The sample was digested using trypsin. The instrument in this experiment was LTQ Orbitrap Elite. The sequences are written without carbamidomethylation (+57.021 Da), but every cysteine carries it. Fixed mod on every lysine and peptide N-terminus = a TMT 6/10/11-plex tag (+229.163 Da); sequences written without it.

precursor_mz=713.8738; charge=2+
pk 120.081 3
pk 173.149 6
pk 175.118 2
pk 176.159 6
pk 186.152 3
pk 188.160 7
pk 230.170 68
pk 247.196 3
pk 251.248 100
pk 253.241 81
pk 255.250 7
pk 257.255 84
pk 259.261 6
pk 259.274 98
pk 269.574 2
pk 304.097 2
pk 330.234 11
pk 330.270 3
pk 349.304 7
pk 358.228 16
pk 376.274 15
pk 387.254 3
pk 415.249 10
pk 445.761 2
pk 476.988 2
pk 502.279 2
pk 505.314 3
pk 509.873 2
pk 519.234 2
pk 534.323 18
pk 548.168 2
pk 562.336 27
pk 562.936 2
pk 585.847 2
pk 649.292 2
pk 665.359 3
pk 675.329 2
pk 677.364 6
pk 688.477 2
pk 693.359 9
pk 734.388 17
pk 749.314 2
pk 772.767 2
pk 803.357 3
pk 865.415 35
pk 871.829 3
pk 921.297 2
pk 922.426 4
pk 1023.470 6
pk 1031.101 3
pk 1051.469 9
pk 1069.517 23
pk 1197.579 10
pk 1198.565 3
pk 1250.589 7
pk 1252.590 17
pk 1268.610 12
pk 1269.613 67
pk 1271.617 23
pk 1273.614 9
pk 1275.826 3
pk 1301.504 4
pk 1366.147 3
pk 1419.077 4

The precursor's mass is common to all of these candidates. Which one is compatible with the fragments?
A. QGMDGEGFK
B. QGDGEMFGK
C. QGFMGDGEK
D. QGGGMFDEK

Answer: C

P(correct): 0.99
Peak annotations: y1 (376.274) | y2 (505.314) | y3 (562.336) | y4 (677.364) | y5 (734.388) | y8 (1069.517) | b1 (358.228) | b2 (415.249) | b4 (693.359) | b7 (922.426) | b8 (1051.469) | a1 (330.234) | a2 (387.254) | a3 (534.323) | a4 (665.359) | a8 (1023.470) | internal MGD (304.097) | F immonium (120.081) | intact tag (230.170)